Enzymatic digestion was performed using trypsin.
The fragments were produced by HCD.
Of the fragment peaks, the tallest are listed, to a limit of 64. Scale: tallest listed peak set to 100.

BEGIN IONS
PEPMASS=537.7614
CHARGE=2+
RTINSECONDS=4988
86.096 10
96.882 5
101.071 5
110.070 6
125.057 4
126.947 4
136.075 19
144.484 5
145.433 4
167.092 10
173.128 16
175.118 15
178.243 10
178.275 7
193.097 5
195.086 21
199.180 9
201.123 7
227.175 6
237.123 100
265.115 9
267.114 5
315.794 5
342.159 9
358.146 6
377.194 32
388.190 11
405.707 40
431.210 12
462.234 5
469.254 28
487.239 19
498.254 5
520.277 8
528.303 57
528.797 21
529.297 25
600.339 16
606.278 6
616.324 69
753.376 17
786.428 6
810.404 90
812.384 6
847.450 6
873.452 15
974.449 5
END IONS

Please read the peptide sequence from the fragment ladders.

Since the precursor at m/z 537.7614 has charge 2+, its neutral mass is 1073.508 Da.

Starting from water plus a proton (19.018), the y series reads from the C-terminus:
y1 175.118: +156.100 = R
y3 469.254: +294.136 = a gap consistent with F + F
y4 616.324: +147.070 = F
y5 753.376: +137.052 = H
y6 810.404: +57.028 = G
Going from the last y ion to the whole peptide (MH+): 264.11 = a gap that could be T + Y

Take a proton (1.007) as the start and read the b series from the N-terminus:
b2 265.115: +264.108 = a gap that could be T + Y
b(n) 606.278: +341.163 = a gap, not read here
Last b ion to whole peptide (MH+, less water): 450.23 = a gap, not read here

Result: [264.108 Da]GHF[294.136 Da]R, incomplete where a mass is shown.

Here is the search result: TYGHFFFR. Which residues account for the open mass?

Gap 264.108 -> TY (264.111)
Gap 294.136 -> FF (294.137)
Calculated mass 1073.508 Da; observed 1073.508 Da.

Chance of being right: 0.99
Ion assignments:
ion	m/z
imm H	110.070
imm Y	136.075
int(GH-CO)	167.092
y1	175.118
int(GH)	195.086
a2	237.123
b2	265.115
y5²⁺	377.194
y6²⁺	405.707
y3	469.254
y7²⁺	487.239
b5	606.278
y4	616.324
y5	753.376
y6	810.404